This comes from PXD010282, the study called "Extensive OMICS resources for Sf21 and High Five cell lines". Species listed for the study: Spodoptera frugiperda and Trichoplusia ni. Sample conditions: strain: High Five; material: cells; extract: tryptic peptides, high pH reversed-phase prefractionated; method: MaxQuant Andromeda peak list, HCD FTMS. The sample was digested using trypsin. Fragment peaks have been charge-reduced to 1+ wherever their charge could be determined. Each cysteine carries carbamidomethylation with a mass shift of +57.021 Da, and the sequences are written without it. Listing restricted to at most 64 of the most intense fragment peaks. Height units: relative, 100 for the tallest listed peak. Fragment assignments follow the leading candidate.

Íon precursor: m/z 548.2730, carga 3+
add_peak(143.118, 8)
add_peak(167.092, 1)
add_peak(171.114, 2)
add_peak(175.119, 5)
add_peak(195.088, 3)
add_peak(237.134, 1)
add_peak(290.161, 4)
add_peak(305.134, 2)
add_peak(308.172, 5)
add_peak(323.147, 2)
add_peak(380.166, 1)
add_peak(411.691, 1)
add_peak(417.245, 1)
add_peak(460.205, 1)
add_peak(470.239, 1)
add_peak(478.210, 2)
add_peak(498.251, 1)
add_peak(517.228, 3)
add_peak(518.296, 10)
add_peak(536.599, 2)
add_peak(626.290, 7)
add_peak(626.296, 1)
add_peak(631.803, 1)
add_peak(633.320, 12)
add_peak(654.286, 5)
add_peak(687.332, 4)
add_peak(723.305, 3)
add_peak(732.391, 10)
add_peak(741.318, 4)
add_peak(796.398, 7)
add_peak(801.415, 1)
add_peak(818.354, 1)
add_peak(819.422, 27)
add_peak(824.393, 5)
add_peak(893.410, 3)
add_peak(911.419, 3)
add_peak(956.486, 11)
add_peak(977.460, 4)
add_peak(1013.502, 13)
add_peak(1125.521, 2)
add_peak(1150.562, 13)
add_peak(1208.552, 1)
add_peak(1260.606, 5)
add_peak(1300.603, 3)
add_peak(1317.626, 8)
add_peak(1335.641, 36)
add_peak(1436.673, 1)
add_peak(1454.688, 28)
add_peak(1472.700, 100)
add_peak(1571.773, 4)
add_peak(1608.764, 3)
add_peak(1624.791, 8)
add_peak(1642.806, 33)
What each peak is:
175.119	y1 +R
417.245	y3 +LE
518.296	y4 +T
633.320	y5 +D
732.391	y6 +V
819.422	y7 +S
956.486	y8 +H
1013.502	y9 +G
1150.562	y10 +H
1335.641	y12 +GQ
1472.700	y13 +H
1571.773	y14 +V
171.114	b2 +AV
308.172	b3 +H
687.332	b7
824.393	b8 +H
911.419	b9 +S
1125.521	b11 +VD
801.415	y7-H2O
498.251	y9-H2O++
1260.606	y11-H2O
1317.626	y12-H2O
1454.688	y13-H2O
290.161	b3-H2O
893.410	b9-H2O
1208.552	b12-H2O
143.118	a2
796.398	a8
1642.806	prec
167.092	int. HG-CO
195.088	int. HG
237.134	int. VH
323.147	int. HGQ
380.166	int. GQHG
460.205	int. HGQH
Match: AVHGQHGHSVDTLER (0.99)
Modifications: none
Chemical formula: C68H107N25O23
Theoretical neutral mass: 1641.7972 Da
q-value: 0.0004
Source protein: Reticulocalbin-3 (LOC113501104, A0A7E5WB83)
Residues: 23-37
Taxon: Trichoplusia ni
Neutral mass: 1641.797 Da